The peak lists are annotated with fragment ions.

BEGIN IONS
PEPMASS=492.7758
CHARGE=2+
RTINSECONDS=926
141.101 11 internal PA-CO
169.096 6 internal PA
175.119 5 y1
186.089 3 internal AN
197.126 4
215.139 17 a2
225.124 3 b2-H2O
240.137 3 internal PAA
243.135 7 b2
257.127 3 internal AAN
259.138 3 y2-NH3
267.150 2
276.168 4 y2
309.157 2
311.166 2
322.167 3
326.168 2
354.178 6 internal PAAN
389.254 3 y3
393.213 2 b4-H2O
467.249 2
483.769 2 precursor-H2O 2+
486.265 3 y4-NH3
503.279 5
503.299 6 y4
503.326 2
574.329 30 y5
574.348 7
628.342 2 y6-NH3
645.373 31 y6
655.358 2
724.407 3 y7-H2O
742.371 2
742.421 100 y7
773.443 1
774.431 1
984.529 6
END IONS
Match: ELPAANITR
Estimated confidence: very high
PTMs: none; Formula: C42H73N13O14; Monoisotopic mass: 983.5400 Da; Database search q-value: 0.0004; Precursor neutral mass: 983.537 Da

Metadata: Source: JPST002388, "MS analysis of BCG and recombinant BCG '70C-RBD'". Digestion of the proteins employed trypsin. Note that the instrument was TripleTOF 5600.